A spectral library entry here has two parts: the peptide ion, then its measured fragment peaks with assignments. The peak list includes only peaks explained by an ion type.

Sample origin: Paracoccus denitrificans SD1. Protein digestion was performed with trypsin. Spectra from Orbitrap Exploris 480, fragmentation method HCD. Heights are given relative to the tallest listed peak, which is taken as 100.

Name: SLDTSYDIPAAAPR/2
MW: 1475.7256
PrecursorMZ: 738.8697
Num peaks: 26
136.076 5 imm(Y)
171.076 6 int. TS-H2O
173.129 58 a2
175.119 7 y1
189.087 13 int. TS
201.123 19 b2
217.082 9 int. DT
229.118 2 int. LD
255.146 3 y2-NH3
272.171 11 y2
286.104 11 int. DTS-H2O
304.113 3 int. DTS
316.149 3 b3
343.209 7 y3
366.130 7 int. SYD
399.186 3 b4-H2O
414.247 2 y4
417.195 3 b4
467.174 2 int. DTSY
582.336 100 y6
695.417 30 y7
810.445 30 y8
973.512 27 y9
1060.540 48 y10
1161.581 3 y11
1276.622 24 y12
Match confidence: firm, 99%